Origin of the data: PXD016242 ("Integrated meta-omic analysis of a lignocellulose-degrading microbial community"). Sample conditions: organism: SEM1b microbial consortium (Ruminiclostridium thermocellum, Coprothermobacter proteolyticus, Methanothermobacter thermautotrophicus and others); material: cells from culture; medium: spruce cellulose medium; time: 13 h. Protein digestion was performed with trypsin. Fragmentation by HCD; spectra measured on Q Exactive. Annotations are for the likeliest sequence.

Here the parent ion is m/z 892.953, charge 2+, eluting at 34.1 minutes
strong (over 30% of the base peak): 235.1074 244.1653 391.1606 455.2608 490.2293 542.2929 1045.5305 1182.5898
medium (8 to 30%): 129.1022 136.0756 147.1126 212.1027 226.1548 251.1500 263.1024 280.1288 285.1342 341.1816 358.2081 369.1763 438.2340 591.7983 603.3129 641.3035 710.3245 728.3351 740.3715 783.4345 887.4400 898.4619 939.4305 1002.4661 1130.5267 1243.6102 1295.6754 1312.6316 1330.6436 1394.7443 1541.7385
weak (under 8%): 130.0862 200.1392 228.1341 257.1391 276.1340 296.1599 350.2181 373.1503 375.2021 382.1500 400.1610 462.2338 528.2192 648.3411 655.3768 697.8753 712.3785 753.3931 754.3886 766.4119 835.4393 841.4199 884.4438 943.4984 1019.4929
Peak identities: 147.1126 is y1, 244.1653 is y2, 358.2081 is y3, 455.2608 is y4, 542.2929 is y5, 655.3768 is y6, 783.4345 is y7, 898.4619 is y8, 1045.5305 is y9, 1182.5898 is y10, 591.7983 is y10^2+, 1295.6754 is y11, 648.3411 is y11^2+, 1394.7443 is y12, 697.8753 is y12^2+, 835.4393 is y14^2+, 263.1024 is b2, 391.1606 is b3, 490.2293 is b4, 603.3129 is b5, 740.3715 is b6, 887.4400 is b7, 1002.4661 is b8, 1130.5267 is b9, 1243.6102 is b10, 1330.6436 is b11, 1541.7385 is b13, 129.1022 is y1-H2O, 130.0862 is y1-NH3, 226.1548 is y2-H2O, 341.1816 is y3-NH3, 438.2340 is y4-NH3, 766.4119 is y7-NH3, 753.3931 is y13-NH3^2+, 373.1503 is b3-H2O, 1312.6316 is b11-H2O, 235.1074 is a2, 462.2338 is a4, 712.3785 is a6, 884.4438 is precursor-NH3^2+, 200.1392 is internal-QV-CO, 212.1027 is internal-PN, 228.1341 is internal-QV, 251.1500 is internal-LH, 257.1391 is internal-HF-CO, 276.1340 is internal-FQ, 285.1342 is internal-HF, 350.2181 is internal-VLH, 375.2021 is internal-FQV, 400.1610 is internal-HFD, 528.2192 is internal-HFDQ
First choice: DFQVLHFDQISPNPK
Assignment confidence: 0.99
Modifications: none
Molecular formula: C82H121N21O24
Monoisotopic mass: 1783.8893 Da
Explained intensity: 90%
Cleavages seen: 14 of 14
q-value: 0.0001
Taxon: Coprothermobacter proteolyticus
Neutral mass: 1783.891 Da